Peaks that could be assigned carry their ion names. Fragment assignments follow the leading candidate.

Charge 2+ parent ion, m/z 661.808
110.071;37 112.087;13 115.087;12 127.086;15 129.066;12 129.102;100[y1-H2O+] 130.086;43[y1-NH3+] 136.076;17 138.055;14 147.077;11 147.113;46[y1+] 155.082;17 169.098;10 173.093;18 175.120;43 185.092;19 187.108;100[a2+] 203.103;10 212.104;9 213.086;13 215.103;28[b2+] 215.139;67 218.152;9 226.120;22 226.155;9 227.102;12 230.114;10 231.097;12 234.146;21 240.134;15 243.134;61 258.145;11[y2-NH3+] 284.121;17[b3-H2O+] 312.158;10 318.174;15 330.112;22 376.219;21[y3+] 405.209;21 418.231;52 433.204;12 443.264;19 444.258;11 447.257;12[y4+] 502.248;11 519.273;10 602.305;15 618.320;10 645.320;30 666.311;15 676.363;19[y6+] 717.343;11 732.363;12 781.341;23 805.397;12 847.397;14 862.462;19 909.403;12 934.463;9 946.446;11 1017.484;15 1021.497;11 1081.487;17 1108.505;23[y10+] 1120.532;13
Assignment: DVSSEETQATQK, 99%
Modifications: none; Elemental formula: C52H87N15O25; Bonds covered: 5 of 11; Precursor neutral mass: 1321.601 Da; Order taken from the database: D1-V2, S3-E6, T7-Q8, T10-Q11
Another precursor seems to contribute: LEATQDM(+15.99)TPSSK (2+, m/z 662.31): y2+ 234.146, b2+ 243.134, y4+ 418.231, y6+ 666.311, y7+ 781.341, y8+ 909.403, y10+ 1081.487

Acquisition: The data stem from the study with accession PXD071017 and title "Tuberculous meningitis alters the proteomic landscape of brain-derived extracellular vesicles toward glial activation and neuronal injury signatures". The sample was obtained from Oryctolagus cuniculus. Recorded for this sample: material: brain-derived extracellular vesicles. Proteolytic enzyme: trypsin. Mass spectrometer used: Orbitrap Exploris 240.